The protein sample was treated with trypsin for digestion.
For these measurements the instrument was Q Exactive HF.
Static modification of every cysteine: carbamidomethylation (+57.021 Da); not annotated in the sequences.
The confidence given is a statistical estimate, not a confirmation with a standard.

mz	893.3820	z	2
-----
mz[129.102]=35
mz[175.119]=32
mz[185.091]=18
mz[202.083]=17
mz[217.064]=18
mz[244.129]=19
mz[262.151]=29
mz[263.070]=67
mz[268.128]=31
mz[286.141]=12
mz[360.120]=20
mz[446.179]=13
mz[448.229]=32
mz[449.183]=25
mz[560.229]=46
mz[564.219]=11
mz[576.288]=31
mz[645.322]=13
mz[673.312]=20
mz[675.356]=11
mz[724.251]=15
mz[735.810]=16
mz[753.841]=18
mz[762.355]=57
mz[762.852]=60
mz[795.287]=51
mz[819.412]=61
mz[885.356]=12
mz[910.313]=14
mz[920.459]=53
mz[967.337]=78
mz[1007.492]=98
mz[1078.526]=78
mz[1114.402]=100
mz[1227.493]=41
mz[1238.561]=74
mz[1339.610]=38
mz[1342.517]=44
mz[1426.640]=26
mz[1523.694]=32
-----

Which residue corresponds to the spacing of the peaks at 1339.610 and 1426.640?
Here the gap is 87.030, a match for serine (S) with its residue mass of 87.032.

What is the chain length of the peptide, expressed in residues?
16 residues.

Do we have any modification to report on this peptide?
Yes, modified as follows: oxidation on M1.

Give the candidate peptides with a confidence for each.
M(ox)DPSTCASTGSVQWSR (99%)

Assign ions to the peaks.
1007.49 -> y_9, 1078.53 -> y_10, 1238.56 -> y_11, 263.07 -> b_2, 819.41 -> y_7, 762.85 -> y_14++ iso1, 762.36 -> y_14++, 920.46 -> y_8, 1339.61 -> y_12, 1523.69 -> y_14, 448.23 -> y_3, 175.12 -> y_1, 268.13 -> int PST-H2O, 576.29 -> y_4, 262.15 -> y_2, 1426.64 -> y_13, 360.12 -> b_3, 244.13 -> int GSV, 753.84 -> y_14-NH3++, 185.09 -> int PS, 286.14 -> int PST, 675.36 -> y_5

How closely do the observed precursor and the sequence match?
Calculation gives m/z 893.3802, hence an error of +2.1 ppm.

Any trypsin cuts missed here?
None present.

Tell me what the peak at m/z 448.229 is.
The m/z 448.229 peak is y_3, meaning the last 3 residues (WSR), charge 1+.

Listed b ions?
b2 and b3.